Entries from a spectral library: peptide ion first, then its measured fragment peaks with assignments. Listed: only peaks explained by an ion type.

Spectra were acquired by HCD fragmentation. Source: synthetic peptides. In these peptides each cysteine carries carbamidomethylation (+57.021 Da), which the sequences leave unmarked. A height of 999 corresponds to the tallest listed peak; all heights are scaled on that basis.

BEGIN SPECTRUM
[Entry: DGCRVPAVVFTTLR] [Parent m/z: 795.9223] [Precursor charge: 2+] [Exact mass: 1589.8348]
   ProductMz    INTENSITY   annotation
     112.087           74    imm(R-17)
     120.081          262       imm(F)
     133.042           94  imm(C(cam))
     158.092           60        y1-17
     169.096           61  internal-PA
     175.119          437           y1
     268.165           87 internal-VPA
     271.175           54        y2-17
     333.086           94           b3
     428.208           63         b8^2
     472.160          105        b4-17
     489.191          151           b4
     637.360           56           y5
     736.434           57           y6
     738.411          999        y13^2
     786.915           63       p-18^2
     787.418           94       p-17^2
     855.411          172           b8
     906.536           80           y8
     926.482           54           a9
     954.485          132           b9
    1003.591          709           y9
    1102.670          159          y10
END SPECTRUM
Probability correct: 99%

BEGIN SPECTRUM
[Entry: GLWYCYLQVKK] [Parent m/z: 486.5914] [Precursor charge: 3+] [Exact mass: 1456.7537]
   ProductMz    INTENSITY   annotation
     143.118          282           a2
     147.113           10           y1
     159.092           79       imm(W)
     171.113          111           b2
     322.154           25 internal-WY-28
     350.149           15  internal-WY
     357.191           20           b3
     429.890          137         y9^3
     467.584           20        y10^3
     469.760           45         y7^2
     480.589           20       p-18^3
     502.335           12           y4
     551.291          246         y8^2
     635.818           77      y9-17^2
     644.331          999         y9^2
     778.481           17           y6
     938.511           32           y7
END SPECTRUM
Probability correct: 99%